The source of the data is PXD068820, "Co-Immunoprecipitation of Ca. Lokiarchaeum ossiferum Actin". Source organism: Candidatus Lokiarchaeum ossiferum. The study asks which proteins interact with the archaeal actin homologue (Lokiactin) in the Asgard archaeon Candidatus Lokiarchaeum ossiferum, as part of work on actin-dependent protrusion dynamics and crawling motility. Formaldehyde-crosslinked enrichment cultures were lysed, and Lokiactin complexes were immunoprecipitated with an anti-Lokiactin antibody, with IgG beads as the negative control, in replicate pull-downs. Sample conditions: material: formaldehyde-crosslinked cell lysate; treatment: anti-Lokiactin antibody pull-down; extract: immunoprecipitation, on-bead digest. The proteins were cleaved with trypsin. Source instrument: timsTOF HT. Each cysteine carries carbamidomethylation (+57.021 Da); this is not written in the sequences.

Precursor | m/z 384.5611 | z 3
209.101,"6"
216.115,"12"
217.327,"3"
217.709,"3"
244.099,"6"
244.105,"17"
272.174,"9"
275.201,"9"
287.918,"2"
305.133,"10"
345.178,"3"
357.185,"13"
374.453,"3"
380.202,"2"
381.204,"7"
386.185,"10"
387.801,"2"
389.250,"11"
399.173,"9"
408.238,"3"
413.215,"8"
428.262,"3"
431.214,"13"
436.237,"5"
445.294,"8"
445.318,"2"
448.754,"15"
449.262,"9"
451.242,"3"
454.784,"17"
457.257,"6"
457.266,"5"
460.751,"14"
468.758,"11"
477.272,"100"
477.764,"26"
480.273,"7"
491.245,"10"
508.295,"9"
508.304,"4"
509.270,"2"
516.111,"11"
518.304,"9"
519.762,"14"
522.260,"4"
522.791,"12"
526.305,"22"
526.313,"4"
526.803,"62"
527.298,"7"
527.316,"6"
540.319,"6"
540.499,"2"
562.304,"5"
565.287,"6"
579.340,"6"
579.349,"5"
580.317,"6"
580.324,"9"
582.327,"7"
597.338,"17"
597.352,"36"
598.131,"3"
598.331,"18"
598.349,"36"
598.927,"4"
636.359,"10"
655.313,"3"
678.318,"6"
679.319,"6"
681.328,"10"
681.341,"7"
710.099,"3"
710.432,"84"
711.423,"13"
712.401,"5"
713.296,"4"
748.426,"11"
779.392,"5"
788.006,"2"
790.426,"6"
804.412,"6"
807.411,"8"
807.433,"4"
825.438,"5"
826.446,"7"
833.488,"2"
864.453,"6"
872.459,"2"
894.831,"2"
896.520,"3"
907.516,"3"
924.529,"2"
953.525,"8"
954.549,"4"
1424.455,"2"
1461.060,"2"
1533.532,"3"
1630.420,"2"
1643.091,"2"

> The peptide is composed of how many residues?
10 residues in total.

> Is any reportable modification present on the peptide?
No modification to report.

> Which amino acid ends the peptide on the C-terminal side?
The residue is lysine (K).

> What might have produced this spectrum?
VVGWIAHNKK, probability 0.99

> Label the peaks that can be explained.
380.20 (int(HNK)); 389.25 (y3); 448.75 (y7 2+); 451.24 (int(AHNK)); 468.76 (y8-NH3 2+); 477.27 (y8 2+); 508.30 (y4-H2O); 526.31 (y4); 526.80 (y9 2+); 580.32 (y5-NH3); 597.35 (y5); 710.43 (y6); 896.52 (y7); 953.53 (y8)

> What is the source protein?
Methionine aminopeptidase (NEF87_004454, A0ABY6I018), residues 267 to 276.

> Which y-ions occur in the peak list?
y3, y4, y5, y6, y7, y8 and y9.

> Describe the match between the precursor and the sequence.
Against the calculated m/z of 384.5610, the error is +0.3 ppm.

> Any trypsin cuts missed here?
Missed sites: 1, after K9.